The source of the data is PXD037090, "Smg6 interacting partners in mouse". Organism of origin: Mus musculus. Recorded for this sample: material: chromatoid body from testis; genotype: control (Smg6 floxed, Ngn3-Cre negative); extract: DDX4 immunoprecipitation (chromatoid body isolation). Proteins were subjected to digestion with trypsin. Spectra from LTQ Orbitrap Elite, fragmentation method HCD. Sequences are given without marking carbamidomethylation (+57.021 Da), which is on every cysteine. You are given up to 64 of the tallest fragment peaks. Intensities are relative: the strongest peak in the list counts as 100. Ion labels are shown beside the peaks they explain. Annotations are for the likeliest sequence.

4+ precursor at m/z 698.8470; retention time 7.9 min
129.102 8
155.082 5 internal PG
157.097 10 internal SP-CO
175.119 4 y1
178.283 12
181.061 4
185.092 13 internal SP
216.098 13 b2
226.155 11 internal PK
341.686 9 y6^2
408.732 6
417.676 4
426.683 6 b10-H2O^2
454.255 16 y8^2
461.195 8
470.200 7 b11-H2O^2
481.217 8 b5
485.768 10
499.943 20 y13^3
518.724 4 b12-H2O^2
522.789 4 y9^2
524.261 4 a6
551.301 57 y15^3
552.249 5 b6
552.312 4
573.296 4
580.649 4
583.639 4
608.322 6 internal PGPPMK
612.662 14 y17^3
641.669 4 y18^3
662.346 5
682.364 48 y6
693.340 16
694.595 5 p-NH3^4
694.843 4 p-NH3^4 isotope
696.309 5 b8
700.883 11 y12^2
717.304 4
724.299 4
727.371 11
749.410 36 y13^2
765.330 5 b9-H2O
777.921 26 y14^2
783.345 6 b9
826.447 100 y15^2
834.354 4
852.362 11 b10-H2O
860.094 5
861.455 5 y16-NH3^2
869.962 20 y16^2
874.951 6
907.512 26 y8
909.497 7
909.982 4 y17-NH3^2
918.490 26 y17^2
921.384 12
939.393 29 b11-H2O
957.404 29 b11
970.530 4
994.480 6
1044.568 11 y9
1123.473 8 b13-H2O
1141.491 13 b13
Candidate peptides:
* SQAGHAGSSSSPSPGPPMKHPKPSVHSR: 99%
Formula: C117H186N40O38S; Calculated mass: 2791.3572 Da; Bonds covered: 16 of 27; Source protein: Nuclear transition protein 2 (Tnp2, P11378); Species: Mus musculus; Neutral mass: 2791.359 Da; Cleavage: one end was not made by the enzyme; Order not shown by the fragments: S1-Q2, A3-H5, G7-S8, P17-K19, P21-K22, P23-S27